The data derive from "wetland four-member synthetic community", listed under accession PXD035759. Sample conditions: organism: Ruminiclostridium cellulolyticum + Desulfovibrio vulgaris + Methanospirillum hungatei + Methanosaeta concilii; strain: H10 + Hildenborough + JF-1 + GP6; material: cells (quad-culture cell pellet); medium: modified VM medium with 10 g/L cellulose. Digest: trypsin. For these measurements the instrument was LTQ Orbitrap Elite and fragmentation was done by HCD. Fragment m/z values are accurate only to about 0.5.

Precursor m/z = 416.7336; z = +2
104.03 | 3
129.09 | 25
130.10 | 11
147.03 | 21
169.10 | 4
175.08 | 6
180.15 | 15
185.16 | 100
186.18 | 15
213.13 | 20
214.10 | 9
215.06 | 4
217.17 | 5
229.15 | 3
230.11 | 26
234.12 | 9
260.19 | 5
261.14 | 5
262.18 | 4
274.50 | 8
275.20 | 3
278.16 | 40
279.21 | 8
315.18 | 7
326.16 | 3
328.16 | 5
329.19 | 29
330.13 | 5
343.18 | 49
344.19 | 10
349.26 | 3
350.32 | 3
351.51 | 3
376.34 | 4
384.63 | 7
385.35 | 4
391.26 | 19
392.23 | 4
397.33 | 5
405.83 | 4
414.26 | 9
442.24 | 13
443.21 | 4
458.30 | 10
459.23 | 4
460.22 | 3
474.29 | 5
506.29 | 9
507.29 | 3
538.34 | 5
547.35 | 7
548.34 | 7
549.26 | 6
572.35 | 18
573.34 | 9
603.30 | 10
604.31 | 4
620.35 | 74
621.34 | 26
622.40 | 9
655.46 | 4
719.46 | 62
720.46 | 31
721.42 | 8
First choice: IVNDIMK
Assignment confidence: 99%
Molecular formula: C36H65N9O11S | Calculated mass: 831.4524 Da | Share of listed intensity explained: 58% | Cleavages seen: 6 of 6 | Protein: DNA topoisomerase 1 (topA, B8I3Q9) | Protein's organism: Ruminiclostridium cellulolyticum | Observed mass: 831.453 Da
Assigned peaks:
147.03 → y1+
278.16 → y2+
391.26 → y3+
506.29 → y4+
620.35 → y5+
719.46 → y6+
213.13 → b2+
442.24 → b4+
129.09 → y1-H2O+
260.19 → y2-H2O+
261.14 → y2-NH3+
603.30 → y5-NH3+
538.34 → b5-NH3+
185.16 → a2+
414.26 → a4+
104.03 → Imm-M
392.23 → y3+ isotope
443.21 → b4+ isotope
507.29 → y4+ isotope
604.31 → y5-NH3+ isotope
621.34 → y5+ isotope
720.46 → y6+ isotope